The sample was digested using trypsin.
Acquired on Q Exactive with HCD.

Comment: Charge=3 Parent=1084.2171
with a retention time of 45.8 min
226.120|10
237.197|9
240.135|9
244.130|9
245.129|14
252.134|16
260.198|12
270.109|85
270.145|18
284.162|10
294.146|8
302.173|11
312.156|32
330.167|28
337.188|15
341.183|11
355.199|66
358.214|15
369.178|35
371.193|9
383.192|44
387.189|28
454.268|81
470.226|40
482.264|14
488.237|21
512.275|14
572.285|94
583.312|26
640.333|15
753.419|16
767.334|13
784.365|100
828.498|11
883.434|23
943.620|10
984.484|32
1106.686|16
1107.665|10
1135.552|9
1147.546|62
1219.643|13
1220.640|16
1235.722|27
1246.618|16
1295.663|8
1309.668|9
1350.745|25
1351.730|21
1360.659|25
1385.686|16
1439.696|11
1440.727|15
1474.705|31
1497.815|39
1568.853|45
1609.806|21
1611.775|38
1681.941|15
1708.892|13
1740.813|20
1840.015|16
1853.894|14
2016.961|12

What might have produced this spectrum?
VPDGLPTALEQLYLEHNNVYTVPDSYFR, probability 99%

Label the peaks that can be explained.
y4 (572.285); y6 +PD (784.365); y7 +V (883.434); y8 +T (984.484); y9 +Y (1147.546); y10 +V (1246.618); y11 +N (1360.659); y12 +N (1474.705); y13 +H (1611.775); y14 +E (1740.813); y15 +L (1853.894); y16 +Y (2016.961); b3 +VPD (312.156); b4 +G (369.178); b5 +L (482.264); y6-NH3 (767.334); b3-H2O (294.146); a3 (284.162); a4 (341.183); a5 (454.268); internal-PTA-H2O (252.134); internal-PDG (270.109); internal-PTA (270.145); internal-LEQ (371.193); internal-PDGL (383.192); internal-PTALE (512.275); internal-PTALEQ (640.333)

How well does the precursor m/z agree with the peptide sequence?
The error is +9.6 ppm relative to the theoretical m/z of 1084.2067.

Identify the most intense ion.
The peak at m/z 784.365 is assigned to y6, which represents the last 6 residues (PDSYFR), charge 1+.